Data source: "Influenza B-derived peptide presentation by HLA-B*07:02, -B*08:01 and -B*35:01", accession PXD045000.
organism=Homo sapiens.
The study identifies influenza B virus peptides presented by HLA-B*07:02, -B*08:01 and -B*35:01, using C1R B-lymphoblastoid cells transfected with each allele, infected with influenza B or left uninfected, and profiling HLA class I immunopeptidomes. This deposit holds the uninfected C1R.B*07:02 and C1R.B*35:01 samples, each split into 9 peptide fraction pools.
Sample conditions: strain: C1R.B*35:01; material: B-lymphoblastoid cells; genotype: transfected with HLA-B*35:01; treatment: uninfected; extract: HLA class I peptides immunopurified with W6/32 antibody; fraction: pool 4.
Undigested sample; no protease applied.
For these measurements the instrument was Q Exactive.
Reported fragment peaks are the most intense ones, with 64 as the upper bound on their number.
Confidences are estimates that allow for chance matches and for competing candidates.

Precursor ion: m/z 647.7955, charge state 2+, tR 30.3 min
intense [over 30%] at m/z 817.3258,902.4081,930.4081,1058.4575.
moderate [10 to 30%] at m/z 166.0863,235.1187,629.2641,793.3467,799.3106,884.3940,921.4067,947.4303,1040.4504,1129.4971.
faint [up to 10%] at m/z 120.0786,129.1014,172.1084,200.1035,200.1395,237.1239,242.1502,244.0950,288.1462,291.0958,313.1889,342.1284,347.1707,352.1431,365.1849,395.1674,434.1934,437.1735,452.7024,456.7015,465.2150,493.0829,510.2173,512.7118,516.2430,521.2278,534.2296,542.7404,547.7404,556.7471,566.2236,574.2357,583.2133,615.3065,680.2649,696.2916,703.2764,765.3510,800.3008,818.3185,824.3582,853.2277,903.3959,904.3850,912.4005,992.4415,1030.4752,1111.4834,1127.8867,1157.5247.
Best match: HPSDHENIQAF - 0.99
Molecular formula: C56H79N17O19 | Cleavages seen: 9 of 10 | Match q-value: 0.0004 | Source protein: Protein mono-ADP-ribosyltransferase PARP14 (PARP14, Q460N5) | Species: Homo sapiens | Precursor neutral mass: 1293.576 Da | Residues the ladder does not order: S3-D4
Peak labels: 817.3258: b7, 930.4081: b8, 902.4081: a8, 1058.4575: b9, 799.3106: b7-18, 235.1187: b2, 166.0863: y1, 1040.4504: b9-18, 1129.4971: b10, 912.4005: b8-18, 1111.4834: b10-18, 1030.4752: a9, 347.1707: y3-18, 703.2764: b6, 237.1239: y2, 680.2649: internal PSDHEN, 1157.5247: y10, 352.1431: b6^2, 456.7015: b8-18^2, 365.1849: y3, 200.1035: internal QA, 574.2357: b5, 120.0786: imm F, 566.2236: internal PSDHE, 242.1502: internal IQ, 556.7471: b10-17^2, 800.3008: b7-17, 521.2278: b9-17^2, 437.1735: b4, 172.1084: internal QA-28, 313.1889: internal IQA, 244.0950: internal EN